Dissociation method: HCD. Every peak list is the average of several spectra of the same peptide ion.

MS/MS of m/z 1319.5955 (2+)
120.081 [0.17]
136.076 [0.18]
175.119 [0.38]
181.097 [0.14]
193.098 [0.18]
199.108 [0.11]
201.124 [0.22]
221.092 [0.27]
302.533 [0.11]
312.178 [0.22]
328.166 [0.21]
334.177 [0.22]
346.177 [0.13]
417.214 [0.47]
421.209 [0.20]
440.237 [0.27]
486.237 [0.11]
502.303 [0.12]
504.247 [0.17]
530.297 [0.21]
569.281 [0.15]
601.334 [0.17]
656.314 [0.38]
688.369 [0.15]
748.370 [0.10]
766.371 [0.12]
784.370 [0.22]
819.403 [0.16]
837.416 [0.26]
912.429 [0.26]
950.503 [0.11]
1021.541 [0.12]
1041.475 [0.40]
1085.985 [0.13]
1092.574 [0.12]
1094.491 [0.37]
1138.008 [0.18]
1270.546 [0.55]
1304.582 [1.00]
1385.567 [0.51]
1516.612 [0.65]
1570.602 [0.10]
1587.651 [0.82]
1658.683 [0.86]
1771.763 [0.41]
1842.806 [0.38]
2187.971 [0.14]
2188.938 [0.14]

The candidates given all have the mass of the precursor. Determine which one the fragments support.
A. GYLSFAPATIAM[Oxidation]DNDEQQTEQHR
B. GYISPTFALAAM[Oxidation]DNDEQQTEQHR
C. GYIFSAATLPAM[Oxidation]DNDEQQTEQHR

Answer: B, GYISPTFALAAM[Oxidation]DNDEQQTEQHR.

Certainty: 98%
Peak assignments: 120.081 = Imm-F; 136.076 = Imm-Y; 175.119 = y1; 193.098 = a2; 221.092 = b2; 312.178 = y2; 328.166 = internal PTF-H2O; 334.177 = b3; 346.177 = internal PTF; 417.214 = internal PTFA; 421.209 = b4; 440.237 = y3; 530.297 = internal PTFAL; 569.281 = y4; 601.334 = internal PTFALA; 748.370 = b7-H2O; 766.371 = b7; 819.403 = b8-H2O; 837.416 = b8; 950.503 = b9; 1021.541 = b10; 1092.574 = b11